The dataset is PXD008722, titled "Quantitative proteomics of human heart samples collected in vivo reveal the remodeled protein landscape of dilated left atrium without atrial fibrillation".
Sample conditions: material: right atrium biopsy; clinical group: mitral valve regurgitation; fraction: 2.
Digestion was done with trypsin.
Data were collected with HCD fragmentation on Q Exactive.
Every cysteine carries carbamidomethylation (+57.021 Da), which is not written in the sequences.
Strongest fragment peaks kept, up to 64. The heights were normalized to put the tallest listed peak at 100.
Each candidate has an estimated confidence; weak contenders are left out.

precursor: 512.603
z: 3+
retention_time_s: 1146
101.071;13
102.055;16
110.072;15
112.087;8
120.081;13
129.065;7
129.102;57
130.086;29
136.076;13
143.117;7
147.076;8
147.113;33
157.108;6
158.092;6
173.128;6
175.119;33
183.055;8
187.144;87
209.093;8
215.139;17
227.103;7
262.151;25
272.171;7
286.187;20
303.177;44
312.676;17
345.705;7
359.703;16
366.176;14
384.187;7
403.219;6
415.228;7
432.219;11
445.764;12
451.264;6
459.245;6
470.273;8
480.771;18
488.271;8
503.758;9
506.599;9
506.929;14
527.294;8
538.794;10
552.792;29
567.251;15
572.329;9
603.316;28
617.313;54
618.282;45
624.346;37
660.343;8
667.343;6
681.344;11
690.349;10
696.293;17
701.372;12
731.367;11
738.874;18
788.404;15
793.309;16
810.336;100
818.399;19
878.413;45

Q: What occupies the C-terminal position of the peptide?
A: The residue is arginine (R).

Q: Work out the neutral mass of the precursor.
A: The m/z less the proton mass (1.00728), all multiplied by 3, is 1534.787 Da.

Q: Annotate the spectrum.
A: 175.119 [y1 +R] | 303.177 [y2 +Q] | 432.219 [y3 +E] | 618.282 [y5 +GE] | 731.367 [y6 +L] | 818.399 [y7 +S] | 690.349 [y11²⁺] | 157.108 [b2²⁺ +RR] | 359.703 [b5²⁺ +YLE] | 403.219 [b6²⁺ +S] | 488.271 [b8²⁺ +LG] | 552.792 [b9²⁺ +E] | 617.313 [b10²⁺ +E] | 681.344 [b11²⁺ +Q] | 158.092 [y1-NH3] | 459.245 [b3-NH3] | 572.329 [b4-NH3] | 701.372 [b5-NH3] | 788.404 [b6-NH3] | 506.599 [parent-H2O³⁺] | 506.929 [parent-NH3³⁺] | 101.071 [imm(Q)] | 102.055 [imm(E)] | 112.087 [imm(R-NH3)] | 136.076 [imm(Y)]

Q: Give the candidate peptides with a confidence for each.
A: RRYLESLGEEQR
Estimated probability: 99%
Alternative assignments: n/a

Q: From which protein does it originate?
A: Nucleobindin-1 (NUCB1, Q02818), residues 188 to 199.